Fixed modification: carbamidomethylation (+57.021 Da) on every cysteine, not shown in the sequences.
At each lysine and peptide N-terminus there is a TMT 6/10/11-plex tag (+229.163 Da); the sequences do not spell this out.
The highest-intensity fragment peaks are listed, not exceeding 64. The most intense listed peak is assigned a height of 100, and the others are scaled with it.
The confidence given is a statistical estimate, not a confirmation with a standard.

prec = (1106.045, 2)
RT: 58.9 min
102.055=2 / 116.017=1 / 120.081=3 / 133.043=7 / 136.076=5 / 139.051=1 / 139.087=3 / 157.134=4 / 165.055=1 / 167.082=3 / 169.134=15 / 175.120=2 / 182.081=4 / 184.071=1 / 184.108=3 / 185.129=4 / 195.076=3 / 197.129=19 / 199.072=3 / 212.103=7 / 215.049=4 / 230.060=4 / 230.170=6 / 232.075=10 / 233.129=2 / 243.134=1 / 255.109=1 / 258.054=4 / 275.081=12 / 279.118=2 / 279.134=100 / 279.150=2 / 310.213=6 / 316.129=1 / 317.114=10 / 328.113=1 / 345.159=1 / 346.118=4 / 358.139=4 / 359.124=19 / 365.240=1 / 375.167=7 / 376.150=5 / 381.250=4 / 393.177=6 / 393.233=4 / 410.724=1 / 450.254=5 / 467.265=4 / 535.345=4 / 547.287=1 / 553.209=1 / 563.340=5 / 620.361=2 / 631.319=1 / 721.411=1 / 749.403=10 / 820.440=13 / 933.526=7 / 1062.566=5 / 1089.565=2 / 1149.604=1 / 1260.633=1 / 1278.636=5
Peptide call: YGIGEALESEPVIACNPY
How sure: 99%
Theoretical neutral mass: 2210.0768 Da; Share of listed intensity explained: 78%; Backbone bonds with an ion: 14 of 17; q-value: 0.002; Source protein: Titin (Ttn, A2ASS6); Residues: 26671-26688; Protein's organism: Mus musculus; Measured neutral mass: 2210.075 Da
Peak assignments: 102.06 is E immonium | 133.04 is C(cam) immonium | 136.08 is Y immonium | 157.13 is internal AL-CO | 169.13 is internal PV-CO | 182.08 is y1 | 184.11 is internal NP-CO | 185.13 is internal AL | 197.13 is internal PV | 212.10 is internal NP | 230.17 is intact tag | 232.08 is internal AC | 243.13 is internal LE | 275.08 is internal CN | 279.13 is y2 | 310.21 is internal PVI | 345.16 is internal IAC | 346.12 is internal ACN | 365.24 is a1 | 375.17 is y3-H2O | 376.15 is y3-NH3 | 381.25 is internal PVIA | 393.18 is y3 | 393.23 is b1 | 450.25 is b2 | 535.35 is a3 | 553.21 is y4 | 563.34 is b3 | 620.36 is b4 | 721.41 is a5 | 749.40 is b5 | 820.44 is b6 | 933.53 is b7 | 1062.57 is b8 | 1149.60 is b9 | 1260.63 is b10-H2O | 1278.64 is b10

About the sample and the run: Sample from Mus musculus. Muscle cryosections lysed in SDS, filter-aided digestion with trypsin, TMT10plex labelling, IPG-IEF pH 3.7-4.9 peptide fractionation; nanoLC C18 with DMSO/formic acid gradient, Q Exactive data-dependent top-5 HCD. Conditions of this sample: strain: C57BL/6 background; material: tibialis anterior muscle; health: mixed: healthy and Duchenne muscular dystrophy models; multiplexed genotypes: wild type, mdx, mdx52 (3 mice each); fraction: IEF fraction 01. Proteolytic enzyme: trypsin. Mass spectrometer: Q Exactive. Fragmentation method: HCD.